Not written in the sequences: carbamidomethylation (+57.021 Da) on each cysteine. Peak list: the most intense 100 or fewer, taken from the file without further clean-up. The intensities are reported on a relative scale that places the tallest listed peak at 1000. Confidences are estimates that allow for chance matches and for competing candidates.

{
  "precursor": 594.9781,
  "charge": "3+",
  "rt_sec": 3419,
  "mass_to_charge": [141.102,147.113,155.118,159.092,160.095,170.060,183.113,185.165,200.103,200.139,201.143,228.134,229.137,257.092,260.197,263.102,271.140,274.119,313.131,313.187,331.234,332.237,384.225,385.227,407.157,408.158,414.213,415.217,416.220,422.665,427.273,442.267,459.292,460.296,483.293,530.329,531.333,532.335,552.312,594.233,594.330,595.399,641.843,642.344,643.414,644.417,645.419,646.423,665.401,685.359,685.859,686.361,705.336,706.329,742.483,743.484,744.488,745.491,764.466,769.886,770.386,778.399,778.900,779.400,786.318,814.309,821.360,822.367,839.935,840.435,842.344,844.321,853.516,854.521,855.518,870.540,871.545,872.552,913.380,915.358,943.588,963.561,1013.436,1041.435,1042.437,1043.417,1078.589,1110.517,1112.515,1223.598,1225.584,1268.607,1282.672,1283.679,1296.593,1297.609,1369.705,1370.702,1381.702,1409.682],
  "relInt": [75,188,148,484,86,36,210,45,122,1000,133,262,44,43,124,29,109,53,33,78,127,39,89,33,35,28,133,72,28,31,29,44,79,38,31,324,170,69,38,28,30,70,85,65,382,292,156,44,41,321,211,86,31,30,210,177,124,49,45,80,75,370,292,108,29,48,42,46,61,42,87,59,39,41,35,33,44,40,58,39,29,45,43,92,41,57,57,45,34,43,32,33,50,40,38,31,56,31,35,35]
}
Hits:
#1 NLWSGFDAQVIAQALK and a sodium ion in place of a proton (+21.982 Da), position not fixed by the fragments, 0.90
What each peak is: 200.14 (a(2)), 159.09 (immonium W), 643.41 (y(6)), 778.40 (y(14)++), 530.33 (y(5)), 685.36 (y(13)++), 778.90 (y(14)++ isotope), 644.42 (y(6) isotope), 228.13 (b(2)), 685.86 (y(13)++ isotope), 742.48 (y(7)), 147.11 (y(1)), 743.48 (y(7) isotope), 531.33 (y(5) isotope), 645.42 (y(6) 2nd isotope), 201.14 (a(2) isotope), 414.21 (b(3)), 331.23 (y(3)), 744.49 (y(7) 2nd isotope), 260.20 (y(2)), 200.10 (internal AQ), 271.14 (internal AQA), 779.40 (y(14)++ 2nd isotope), 1041.44 (b(9)), 384.23 (internal IAQA), 842.34 (b(7)), 686.36 (y(13)++ 2nd isotope), 160.10 (immonium W isotope), 641.84 (y(12)++), 769.89 (y(14)-NH3++), 459.29 (y(4)), 313.19 (internal IAQ), 770.39 (y(14)-NH3++ isotope), 415.22 (b(3) isotope), 532.34 (y(5) 2nd isotope), 642.34 (y(12)++ isotope), 913.38 (b(8)), 1078.59 (y(10)), 1369.71 (y(13)), 274.12 (internal WS), 1282.67 (y(12)), 745.49 (y(7) 3rd isotope), 442.27 (y(4)-NH3), 646.42 (y(6) 3rd isotope), 229.14 (b(2) isotope), 854.52 (y(8)-NH3 isotope), 1042.44 (b(9) isotope), 1283.68 (y(12) isotope), 853.52 (y(8)-NH3), 332.24 (y(3) isotope), 460.30 (y(4) isotope), 855.52 (y(8)-NH3 2nd isotope), 385.23 (internal IAQA isotope), 870.54 (y(8)), 705.34 (b(6)), 1370.70 (y(13) isotope), 416.22 (b(3) 2nd isotope)

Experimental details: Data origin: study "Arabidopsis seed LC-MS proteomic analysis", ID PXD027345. Organism of origin: Arabidopsis thaliana. The sample: strain: Columbia-0; material: germinating seeds; genotype: wild type; extract: total protein, chloroform/methanol precipitation, tryptic digest. Digestion protease: trypsin. Spectra from Q Exactive HF, fragmentation method HCD.